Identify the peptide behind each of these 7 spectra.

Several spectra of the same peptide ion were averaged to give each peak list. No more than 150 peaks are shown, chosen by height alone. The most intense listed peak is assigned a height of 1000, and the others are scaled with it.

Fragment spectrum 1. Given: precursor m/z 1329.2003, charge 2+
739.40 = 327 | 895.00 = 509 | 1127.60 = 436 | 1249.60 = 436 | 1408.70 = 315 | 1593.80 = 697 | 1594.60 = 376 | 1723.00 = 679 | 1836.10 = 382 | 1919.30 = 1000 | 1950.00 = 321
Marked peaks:
mz,ion
739.40,y6
1127.60,y9
1408.70,y12
1593.80,y14
1723.00,y15
1836.10,y16
1249.60,b12
1919.30,b18
What it could be:
1) ALVILQALIENAGSHFLQNFSDEK	90%
Matched intensity: 78%

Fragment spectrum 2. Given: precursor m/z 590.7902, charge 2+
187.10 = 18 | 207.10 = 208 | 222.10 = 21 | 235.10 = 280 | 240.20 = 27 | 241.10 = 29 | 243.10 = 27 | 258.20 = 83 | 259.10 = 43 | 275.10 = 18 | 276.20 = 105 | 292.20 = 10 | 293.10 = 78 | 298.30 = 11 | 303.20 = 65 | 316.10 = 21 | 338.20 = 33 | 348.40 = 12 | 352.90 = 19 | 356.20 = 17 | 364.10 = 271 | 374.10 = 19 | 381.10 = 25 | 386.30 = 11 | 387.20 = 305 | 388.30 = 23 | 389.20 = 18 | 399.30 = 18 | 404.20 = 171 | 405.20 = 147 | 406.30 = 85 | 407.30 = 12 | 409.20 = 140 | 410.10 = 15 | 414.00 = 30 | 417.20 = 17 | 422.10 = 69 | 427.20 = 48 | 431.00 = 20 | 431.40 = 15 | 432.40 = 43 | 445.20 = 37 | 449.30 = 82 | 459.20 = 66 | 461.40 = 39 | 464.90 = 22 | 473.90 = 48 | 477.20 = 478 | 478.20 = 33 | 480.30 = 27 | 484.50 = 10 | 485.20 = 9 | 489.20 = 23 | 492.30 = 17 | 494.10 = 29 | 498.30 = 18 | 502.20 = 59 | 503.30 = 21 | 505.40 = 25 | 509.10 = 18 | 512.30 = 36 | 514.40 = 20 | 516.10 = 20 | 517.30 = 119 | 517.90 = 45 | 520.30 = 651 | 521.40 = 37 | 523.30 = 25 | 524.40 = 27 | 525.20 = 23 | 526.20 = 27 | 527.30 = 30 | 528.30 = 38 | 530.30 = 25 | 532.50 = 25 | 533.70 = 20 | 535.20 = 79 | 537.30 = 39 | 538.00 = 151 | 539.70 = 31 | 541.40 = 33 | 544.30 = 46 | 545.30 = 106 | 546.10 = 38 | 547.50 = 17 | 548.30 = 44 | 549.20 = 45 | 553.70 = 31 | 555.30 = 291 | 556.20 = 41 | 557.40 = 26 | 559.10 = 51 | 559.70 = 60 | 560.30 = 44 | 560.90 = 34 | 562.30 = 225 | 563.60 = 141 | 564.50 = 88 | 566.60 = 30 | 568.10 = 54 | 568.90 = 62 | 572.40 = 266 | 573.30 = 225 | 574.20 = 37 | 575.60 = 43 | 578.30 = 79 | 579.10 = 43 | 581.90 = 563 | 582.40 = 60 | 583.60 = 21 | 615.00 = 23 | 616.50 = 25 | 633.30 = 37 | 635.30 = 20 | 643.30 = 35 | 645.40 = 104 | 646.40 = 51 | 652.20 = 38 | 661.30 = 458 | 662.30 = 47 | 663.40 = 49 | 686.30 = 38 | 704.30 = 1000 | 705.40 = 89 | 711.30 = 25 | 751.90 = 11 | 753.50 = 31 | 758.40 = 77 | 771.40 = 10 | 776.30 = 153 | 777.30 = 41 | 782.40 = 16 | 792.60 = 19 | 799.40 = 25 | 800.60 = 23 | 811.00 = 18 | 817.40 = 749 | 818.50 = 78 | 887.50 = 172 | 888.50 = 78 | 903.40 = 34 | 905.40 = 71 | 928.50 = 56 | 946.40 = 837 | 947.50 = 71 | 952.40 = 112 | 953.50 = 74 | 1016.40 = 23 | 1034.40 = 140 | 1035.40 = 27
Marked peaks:
mz,ion
276.20,y2
405.20,y3
520.30,y4
704.30,y6
817.40,y7
409.20,y7^2
946.40,y8
555.30,y9^2
235.10,b2
364.10,b3
477.20,b4
661.30,b6
776.30,b7
905.40,b8
1034.40,b9
258.20,y2-18
502.20,y4-18
686.30,y6-18
799.40,y7-18
459.20,b4-18
643.30,b6-18
758.40,b7-18
1016.40,b9-18
207.10,a2
562.30,a5
581.90,precursor-18^2
478.20,b4 isotope
503.30,y4-18 isotope
521.40,y4 isotope
662.30,b6 isotope
705.40,y6 isotope
777.30,b7 isotope
818.50,y7 isotope
947.50,y8 isotope
1035.40,b9 isotope
What it could be:
1) AYEILADEEK	99%
Matched intensity: 59%

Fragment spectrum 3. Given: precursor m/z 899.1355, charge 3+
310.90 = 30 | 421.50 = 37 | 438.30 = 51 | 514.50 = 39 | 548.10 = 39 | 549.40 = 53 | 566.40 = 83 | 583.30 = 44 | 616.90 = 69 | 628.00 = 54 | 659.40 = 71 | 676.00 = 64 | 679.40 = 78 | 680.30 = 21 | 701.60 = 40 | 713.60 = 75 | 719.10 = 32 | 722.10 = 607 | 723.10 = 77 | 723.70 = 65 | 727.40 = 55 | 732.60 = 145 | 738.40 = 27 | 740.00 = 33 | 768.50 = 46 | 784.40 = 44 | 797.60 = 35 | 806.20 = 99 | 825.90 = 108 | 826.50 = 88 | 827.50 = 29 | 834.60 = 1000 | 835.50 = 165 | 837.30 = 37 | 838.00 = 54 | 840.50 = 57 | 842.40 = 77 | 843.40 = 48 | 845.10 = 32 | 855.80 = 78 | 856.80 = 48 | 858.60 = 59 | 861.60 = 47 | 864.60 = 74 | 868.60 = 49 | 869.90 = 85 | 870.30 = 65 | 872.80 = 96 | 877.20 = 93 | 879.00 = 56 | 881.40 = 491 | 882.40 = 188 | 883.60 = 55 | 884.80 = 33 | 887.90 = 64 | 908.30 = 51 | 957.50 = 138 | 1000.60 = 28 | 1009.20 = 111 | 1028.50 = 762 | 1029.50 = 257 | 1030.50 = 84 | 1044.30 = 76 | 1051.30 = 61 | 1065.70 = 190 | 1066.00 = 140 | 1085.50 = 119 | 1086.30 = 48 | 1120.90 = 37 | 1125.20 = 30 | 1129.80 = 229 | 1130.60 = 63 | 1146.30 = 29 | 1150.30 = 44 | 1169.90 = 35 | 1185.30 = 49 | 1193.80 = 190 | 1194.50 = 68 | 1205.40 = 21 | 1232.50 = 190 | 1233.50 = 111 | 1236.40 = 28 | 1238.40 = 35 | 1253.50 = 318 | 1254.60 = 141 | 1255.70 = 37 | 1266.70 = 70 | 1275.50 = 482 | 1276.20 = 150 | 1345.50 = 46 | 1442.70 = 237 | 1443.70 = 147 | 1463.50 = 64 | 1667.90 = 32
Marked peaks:
mz,ion
438.30,y3
566.40,y4
679.40,y5
842.40,y6
957.50,y7
1085.50,y8
1232.50,y9
1442.70,y11
722.10,y11^2
1667.90,y13
834.60,y13^2
768.50,b7
881.40,b8
1028.50,b9
1253.50,b11
676.00,b12^2
732.60,b13^2
806.20,b14^2
869.90,b15^2
1009.20,b17^2
1065.70,b18^2
1129.80,b19^2
1193.80,b20^2
1275.50,b21^2
825.90,y13-17^2 or y13-18^2
680.30,y5 isotope
843.40,y6 isotope
882.40,b8 isotope
1029.50,b9 isotope
1086.30,y8 isotope
1233.50,y9 isotope
1254.60,b11 isotope
1443.70,y11 isotope
What it could be:
1) AVLHFAEIFPQPIFQDYLQQYK	99%
Matched intensity: 67%

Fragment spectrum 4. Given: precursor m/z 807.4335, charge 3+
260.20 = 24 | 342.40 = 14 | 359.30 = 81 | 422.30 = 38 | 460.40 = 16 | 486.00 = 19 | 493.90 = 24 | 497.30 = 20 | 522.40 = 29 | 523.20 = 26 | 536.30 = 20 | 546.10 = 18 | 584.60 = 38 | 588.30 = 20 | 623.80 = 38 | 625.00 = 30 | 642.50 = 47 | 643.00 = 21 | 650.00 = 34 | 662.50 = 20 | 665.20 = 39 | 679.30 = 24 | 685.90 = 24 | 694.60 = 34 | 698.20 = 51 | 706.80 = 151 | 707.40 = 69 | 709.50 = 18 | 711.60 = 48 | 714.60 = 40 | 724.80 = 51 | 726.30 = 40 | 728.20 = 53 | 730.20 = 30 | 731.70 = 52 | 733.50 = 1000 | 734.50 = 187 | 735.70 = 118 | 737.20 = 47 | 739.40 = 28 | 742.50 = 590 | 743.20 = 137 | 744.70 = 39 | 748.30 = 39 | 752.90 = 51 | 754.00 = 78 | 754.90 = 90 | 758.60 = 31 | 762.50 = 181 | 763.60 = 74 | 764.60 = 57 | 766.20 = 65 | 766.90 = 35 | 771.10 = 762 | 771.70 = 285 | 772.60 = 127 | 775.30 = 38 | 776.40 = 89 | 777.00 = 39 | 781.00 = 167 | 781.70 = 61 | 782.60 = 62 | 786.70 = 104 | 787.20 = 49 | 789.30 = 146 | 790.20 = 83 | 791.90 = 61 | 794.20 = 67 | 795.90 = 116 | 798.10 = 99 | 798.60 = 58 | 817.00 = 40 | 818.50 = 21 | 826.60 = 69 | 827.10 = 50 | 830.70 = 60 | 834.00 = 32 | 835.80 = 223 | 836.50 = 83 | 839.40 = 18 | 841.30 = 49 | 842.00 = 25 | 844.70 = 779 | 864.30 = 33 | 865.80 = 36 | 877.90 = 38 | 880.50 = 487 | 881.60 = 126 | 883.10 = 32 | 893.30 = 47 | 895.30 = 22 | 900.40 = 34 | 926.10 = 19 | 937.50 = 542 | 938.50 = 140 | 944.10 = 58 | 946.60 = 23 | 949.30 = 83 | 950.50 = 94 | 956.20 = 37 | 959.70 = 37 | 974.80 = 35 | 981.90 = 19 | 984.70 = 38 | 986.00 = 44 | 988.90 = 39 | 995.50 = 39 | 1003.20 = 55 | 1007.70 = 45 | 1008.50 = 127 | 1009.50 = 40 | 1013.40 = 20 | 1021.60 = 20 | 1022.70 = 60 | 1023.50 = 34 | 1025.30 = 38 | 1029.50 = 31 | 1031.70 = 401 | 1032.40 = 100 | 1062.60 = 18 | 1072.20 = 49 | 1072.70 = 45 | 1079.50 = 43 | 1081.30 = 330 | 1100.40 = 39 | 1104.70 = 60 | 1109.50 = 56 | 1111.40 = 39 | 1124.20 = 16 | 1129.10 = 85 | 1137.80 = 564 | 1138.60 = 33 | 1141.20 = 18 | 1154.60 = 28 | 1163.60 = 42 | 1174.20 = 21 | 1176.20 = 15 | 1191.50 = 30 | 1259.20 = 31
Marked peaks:
mz,ion
260.20,y2
359.30,y3
522.40,y4
733.50,y6
880.50,y7
937.50,y8
1008.50,y9
1007.70,b10
1154.60,b11
742.50,b14^2
771.10,b15^2
844.70,b16^2
1031.70,b19^2
1081.30,b20^2
1137.80,b21^2 or y10
734.50,y6 isotope
881.60,y7 isotope
938.50,y8 isotope
1009.50,y9 isotope
What it could be:
1) GLNVPKPVTTFEEAGFPNYVLK	90%
Matched intensity: 50%

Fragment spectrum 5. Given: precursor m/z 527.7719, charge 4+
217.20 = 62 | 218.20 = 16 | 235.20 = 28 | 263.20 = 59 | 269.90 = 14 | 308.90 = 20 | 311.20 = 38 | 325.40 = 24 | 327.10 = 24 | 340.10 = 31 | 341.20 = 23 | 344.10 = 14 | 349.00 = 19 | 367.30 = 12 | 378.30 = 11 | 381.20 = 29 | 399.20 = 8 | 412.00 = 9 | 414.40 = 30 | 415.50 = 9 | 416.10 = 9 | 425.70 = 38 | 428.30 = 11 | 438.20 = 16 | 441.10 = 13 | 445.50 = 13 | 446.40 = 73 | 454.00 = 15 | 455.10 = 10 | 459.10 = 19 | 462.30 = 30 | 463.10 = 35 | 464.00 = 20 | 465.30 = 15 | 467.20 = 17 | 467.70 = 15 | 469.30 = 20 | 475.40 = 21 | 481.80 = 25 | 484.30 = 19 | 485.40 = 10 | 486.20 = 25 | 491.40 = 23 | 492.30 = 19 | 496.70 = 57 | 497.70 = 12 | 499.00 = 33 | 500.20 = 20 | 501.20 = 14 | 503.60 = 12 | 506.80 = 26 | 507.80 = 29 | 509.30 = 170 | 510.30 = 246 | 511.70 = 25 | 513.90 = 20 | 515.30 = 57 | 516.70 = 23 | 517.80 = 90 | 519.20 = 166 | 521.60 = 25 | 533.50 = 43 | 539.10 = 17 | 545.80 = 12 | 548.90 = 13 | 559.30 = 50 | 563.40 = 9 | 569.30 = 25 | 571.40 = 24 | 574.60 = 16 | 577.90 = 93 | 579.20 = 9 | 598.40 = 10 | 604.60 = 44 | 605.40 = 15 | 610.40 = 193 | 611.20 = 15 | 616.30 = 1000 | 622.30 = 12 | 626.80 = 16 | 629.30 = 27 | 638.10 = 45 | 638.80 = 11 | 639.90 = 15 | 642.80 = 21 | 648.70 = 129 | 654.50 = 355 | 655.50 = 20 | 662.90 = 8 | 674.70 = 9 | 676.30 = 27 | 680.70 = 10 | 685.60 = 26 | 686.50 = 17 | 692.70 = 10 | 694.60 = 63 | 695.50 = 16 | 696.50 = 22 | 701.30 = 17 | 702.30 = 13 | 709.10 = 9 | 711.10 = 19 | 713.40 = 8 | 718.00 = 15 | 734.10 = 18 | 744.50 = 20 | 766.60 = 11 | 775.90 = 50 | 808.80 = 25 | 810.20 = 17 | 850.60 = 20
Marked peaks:
mz,ion
446.40,y4
559.30,y5
696.50,y6
519.20,y9^2
638.10,y11^2
694.60,y12^2
577.90,y15^3
616.30,y16^3
654.50,y17^3
263.20,b2
235.20,a2
510.30,y9-18^2 or y9-17^2
610.40,y16-18^3 or y16-17^3
What it could be:
1) FDDDEVLHTLINHLGIEK	99%
Matched intensity: 51%

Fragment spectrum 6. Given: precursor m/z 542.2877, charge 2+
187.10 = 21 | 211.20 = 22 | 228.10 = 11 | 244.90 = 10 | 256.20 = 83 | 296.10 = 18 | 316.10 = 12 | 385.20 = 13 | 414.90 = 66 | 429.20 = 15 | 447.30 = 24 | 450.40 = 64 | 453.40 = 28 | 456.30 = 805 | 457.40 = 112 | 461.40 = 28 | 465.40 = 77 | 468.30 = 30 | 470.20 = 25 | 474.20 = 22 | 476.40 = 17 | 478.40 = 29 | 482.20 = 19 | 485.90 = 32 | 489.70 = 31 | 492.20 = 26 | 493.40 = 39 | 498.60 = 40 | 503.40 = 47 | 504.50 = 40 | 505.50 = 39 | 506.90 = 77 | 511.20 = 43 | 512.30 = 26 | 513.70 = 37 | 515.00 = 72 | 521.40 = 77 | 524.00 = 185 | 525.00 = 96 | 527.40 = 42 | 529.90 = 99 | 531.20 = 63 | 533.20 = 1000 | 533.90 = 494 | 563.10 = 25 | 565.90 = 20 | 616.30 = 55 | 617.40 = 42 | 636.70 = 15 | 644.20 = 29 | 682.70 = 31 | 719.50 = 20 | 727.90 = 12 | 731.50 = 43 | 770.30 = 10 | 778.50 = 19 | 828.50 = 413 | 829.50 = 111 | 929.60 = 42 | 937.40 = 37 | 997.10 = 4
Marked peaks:
mz,ion
503.40,y5
731.50,y7
828.50,y8
414.90,y8^2
929.60,y9
465.40,y9^2
256.20,b3
468.30,b5
937.40,b10
456.30,y9-18^2
450.40,b5-18
533.20,precursor-18^2
829.50,y8 isotope
What it could be:
1) GPTPDLGGIEK	99%
Matched intensity: 55%

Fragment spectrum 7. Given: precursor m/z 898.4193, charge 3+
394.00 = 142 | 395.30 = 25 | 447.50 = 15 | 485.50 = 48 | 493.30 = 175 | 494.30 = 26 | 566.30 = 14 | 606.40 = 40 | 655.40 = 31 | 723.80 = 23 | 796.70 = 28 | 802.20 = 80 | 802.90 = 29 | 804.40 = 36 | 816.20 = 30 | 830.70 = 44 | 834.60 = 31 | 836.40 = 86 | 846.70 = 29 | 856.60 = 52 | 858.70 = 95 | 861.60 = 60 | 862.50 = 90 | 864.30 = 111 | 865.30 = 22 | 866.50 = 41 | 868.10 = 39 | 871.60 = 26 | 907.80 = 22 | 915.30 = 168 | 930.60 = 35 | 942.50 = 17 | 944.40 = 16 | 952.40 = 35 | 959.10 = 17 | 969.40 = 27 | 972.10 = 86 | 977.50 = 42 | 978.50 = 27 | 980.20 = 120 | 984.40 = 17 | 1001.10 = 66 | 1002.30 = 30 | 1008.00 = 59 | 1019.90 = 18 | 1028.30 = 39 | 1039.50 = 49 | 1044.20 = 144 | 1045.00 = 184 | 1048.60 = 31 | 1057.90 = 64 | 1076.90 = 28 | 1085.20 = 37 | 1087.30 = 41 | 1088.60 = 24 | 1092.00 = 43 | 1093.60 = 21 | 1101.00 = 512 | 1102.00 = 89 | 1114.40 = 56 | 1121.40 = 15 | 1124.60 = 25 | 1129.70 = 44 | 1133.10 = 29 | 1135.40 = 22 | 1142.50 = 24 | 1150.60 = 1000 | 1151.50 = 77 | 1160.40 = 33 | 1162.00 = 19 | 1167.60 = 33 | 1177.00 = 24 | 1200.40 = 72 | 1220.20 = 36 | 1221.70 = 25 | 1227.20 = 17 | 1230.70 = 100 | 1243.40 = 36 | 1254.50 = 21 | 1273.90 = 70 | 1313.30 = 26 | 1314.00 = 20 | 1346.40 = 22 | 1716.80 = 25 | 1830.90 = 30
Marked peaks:
mz,ion
394.00,y3
493.30,y4
864.30,y7
977.50,y8
802.20,b8
1114.40,b11
1243.40,b12
858.70,b16^2
915.30,b17^2
980.20,b18^2
1044.20,b19^2
1101.00,b20^2
1150.60,b21^2
1230.70,b22^2
1092.00,b20-18^2
494.30,y4 isotope
865.30,y7 isotope
978.50,y8 isotope
What it could be:
1) ADPENGAFQALEC(cam)EALLEELVC(cam)SK	90%
Matched intensity: 53%

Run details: The sample originates from Schizosaccharomyces pombe. Fragmentation was done with CID. Fragment tolerance: 0.5 m/z.